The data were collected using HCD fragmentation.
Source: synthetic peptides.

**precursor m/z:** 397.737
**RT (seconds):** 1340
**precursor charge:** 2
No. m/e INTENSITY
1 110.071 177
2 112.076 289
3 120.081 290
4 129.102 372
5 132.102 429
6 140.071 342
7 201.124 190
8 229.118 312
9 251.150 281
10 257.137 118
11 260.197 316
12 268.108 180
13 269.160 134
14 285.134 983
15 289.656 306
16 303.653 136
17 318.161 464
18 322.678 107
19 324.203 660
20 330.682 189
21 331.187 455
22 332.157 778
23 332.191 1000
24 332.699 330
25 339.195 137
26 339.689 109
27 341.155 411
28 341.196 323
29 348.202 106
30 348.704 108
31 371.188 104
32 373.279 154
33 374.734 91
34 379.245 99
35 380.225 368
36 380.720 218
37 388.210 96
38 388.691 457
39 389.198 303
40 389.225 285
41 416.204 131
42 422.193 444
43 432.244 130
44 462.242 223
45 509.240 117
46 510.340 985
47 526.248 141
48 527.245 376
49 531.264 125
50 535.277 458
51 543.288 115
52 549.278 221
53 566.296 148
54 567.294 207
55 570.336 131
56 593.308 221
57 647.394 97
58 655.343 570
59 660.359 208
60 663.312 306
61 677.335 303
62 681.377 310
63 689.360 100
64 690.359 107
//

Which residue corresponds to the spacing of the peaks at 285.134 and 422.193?
The separation is 137.059, consistent with histidine (H) at residue mass 137.059.

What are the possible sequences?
{"FHHIKI": 0.99}

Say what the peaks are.
- 332.191: b5 2+
- 510.340: y4
- 285.134: b2
- 324.203: y5 2+
- 535.277: b4
- 422.193: b3
- 132.102: y1
- 260.197: y2
- 120.081: imm(F)
- 389.225: prec-NH3 2+
- 110.071: imm(H)
- 373.279: y3
- 257.137: a2
- 379.245: int. HIK
- 647.394: y5
- 388.210: int. HHI